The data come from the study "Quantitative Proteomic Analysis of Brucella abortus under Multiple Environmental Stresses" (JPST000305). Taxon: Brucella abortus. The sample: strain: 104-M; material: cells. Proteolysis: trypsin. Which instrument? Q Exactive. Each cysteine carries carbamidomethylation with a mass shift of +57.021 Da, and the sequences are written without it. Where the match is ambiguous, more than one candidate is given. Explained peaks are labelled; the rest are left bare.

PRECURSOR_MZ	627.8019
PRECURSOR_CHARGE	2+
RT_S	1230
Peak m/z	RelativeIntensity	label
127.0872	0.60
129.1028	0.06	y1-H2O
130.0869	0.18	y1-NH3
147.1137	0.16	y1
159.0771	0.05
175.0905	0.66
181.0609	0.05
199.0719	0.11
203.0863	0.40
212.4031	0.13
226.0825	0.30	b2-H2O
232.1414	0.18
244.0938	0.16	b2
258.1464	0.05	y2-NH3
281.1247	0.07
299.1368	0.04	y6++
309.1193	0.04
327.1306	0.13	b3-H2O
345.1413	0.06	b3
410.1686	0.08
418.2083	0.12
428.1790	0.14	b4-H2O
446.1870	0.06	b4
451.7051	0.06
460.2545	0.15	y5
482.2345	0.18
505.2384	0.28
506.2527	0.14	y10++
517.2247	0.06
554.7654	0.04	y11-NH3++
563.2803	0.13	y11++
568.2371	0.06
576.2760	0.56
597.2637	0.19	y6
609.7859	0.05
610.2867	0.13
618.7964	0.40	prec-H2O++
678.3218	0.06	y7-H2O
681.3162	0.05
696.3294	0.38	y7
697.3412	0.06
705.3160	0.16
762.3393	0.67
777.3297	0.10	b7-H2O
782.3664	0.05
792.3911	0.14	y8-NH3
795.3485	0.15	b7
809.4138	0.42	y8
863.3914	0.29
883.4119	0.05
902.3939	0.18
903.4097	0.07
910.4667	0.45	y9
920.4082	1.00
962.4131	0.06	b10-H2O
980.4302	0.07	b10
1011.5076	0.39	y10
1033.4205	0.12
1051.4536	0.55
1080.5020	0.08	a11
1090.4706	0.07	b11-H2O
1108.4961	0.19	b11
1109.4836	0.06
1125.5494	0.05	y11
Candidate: ENTTIVDGAGQK + a sodium ion in place of a proton (+21.982 Da) (site open) (confidence 90%)
Source protein: Chaperonin GroEL (groEL, P0CB35)
Species: Brucella abortus
Measured neutral mass: 1253.589 Da